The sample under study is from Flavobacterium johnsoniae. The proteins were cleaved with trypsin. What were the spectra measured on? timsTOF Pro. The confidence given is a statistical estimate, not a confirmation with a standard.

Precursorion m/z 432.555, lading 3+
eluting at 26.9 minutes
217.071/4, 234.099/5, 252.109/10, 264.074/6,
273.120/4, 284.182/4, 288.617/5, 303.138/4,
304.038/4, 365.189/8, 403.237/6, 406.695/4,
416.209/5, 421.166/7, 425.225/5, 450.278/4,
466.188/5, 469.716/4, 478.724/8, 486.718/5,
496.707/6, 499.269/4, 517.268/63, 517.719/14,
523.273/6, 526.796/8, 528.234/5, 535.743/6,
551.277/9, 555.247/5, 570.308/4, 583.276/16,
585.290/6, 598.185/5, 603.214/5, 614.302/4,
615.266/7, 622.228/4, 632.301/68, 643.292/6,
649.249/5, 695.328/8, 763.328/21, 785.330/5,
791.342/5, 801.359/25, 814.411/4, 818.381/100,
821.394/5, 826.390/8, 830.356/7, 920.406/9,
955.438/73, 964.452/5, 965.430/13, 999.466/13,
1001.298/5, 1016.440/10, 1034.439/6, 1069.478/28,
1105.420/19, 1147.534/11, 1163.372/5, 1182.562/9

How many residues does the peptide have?
10 residues.

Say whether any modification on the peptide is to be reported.
Negative.

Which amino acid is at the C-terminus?
Residue: arginine (R).

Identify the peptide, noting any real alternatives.
ILNHWDNLDR
Est. probability: 0.99

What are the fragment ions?
y3 403.237; y4 517.268; y5 632.301; y6 818.381; y7 955.438; y8 1069.478; y9 1182.562; y2-NH3 273.120; y4-H2O 499.269; y5-NH3 615.266; y6-NH3 801.359; y7-NH3++ 469.716; y9-NH3++ 583.276; int NH 252.109

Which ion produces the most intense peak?
Identity of m/z 818.381: y6 - the last 6 residues (WDNLDR), charge 1+.

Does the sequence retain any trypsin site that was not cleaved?
The peptide contains none.

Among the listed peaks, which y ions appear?
y3, y4, y5, y6, y7, y8 and y9.